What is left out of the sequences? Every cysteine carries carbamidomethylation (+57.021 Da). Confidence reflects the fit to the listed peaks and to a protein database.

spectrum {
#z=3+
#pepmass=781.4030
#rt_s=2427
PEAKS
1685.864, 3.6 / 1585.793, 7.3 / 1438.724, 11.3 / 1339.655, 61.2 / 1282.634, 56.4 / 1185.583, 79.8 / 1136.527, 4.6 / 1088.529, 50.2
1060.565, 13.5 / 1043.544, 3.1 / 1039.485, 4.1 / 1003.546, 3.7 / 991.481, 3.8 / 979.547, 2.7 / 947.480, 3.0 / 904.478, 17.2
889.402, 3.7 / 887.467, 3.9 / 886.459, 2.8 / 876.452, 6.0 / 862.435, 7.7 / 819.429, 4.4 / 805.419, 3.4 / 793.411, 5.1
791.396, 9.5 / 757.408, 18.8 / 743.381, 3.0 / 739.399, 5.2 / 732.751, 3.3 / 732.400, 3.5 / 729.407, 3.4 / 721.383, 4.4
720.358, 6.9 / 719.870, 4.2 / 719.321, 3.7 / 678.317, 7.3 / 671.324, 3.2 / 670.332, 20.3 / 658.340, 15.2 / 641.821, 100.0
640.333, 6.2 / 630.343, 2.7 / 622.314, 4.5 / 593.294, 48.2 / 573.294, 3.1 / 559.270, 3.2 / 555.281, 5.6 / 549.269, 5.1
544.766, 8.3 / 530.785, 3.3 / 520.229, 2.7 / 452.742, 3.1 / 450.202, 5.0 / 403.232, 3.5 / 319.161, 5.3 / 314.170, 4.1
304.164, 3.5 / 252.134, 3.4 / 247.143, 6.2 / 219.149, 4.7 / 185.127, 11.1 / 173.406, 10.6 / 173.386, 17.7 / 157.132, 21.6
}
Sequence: AIESTGVVFVGPPPEAIEVMGDK, probability 99%
PTMs: none
Bonds covered: 17 of 22
Protein match: biotin carboxylase (accA1, A0A0D8FYI1)
Taxon: Ferrimicrobium acidiphilum
Measured neutral mass: 2341.187 Da
Interpreted peaks: a2 = 157.13, b2 = 185.13, VF-CO internal = 219.15, VF internal = 247.14, GPP internal = 252.13, FVG internal = 304.16, b3 = 314.17, y3 = 319.16, GVVF internal = 403.23, y4 = 450.20, y10^2+ = 544.77, y5 = 549.27, b6 = 559.27, y11^2+ = 593.29, a7 = 630.34, b7-H2O = 640.33, y12^2+ = 641.82, b7 = 658.34, y13^2+ = 670.33, y6 = 678.32, y14^2+ = 719.87, b8-H2O = 739.40, b8 = 757.41, y7 = 791.40, y8 = 862.44, b9-H2O = 886.46, b9 = 904.48, y9 = 991.48, b10 = 1003.55, b11 = 1060.57, y10 = 1088.53, y11 = 1185.58, y12 = 1282.63, y13 = 1339.66, y14 = 1438.72, y15 = 1585.79

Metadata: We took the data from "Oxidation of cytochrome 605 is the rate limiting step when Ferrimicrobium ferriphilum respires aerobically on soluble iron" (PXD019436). The sample under study is from Ferrimicrobium acidiphilum DSM 19497. Recorded for this sample: run type: fraction series; strain: DSM 19497; material: cells; fraction: basic reverse phase fraction 10. Digestion protease: trypsin. Instrument = Orbitrap Fusion; fragmentation = HCD.